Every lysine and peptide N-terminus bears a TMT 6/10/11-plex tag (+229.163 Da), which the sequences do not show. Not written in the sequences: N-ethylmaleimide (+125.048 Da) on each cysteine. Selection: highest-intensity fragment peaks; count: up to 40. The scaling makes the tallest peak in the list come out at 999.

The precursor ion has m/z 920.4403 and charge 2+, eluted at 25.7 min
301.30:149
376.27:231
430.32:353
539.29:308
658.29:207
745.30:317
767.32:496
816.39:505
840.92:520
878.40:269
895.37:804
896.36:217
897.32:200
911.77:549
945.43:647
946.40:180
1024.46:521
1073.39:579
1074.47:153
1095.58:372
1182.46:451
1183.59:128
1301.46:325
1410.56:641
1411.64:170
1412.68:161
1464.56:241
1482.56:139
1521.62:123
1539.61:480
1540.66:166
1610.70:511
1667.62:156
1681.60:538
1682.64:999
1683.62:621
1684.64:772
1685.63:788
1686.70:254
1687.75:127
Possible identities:
1. AECSAEQCYK (confident, 99%)
Modifications: only the fixed ones
Calculated mass: 1838.8585 Da
Error: +4.1 ppm
Intensity explained: 62%
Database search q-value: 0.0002
Source protein: NADP-dependent malic enzyme (Me1, P06801)
Protein positions: 413-422
Species: Mus musculus
Neutral mass: 1838.866 Da
Stretches of unproven order: none
Matched peaks:
  301.30 b1
  376.27 y1
  430.32 b2
  539.29 y2
  658.29 b3
  745.30 b4
  767.32 y3
  816.39 b5
  878.40 y4-NH3
  895.37 y4
  896.36 y4 13C
  911.77 p-H2O 2+
  945.43 b6
  946.40 b6 13C
  1024.46 y5
  1073.39 b7
  1074.47 b7 13C
  1095.58 y6
  1182.46 y7
  1183.59 y7 13C
  1301.46 b8
  1410.56 y8
  1411.64 y8 13C
  1464.56 b9
  1521.62 y9-H2O
  1539.61 y9
  1540.66 y9 13C

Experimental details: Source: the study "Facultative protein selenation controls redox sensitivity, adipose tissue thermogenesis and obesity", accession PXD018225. Sampled organism(s): Mus musculus. The proteins were cleaved with trypsin. Spectra were recorded on LTQ Orbitrap Velos using CID fragmentation. MS2 resolution: low (0.5 m/z tolerance).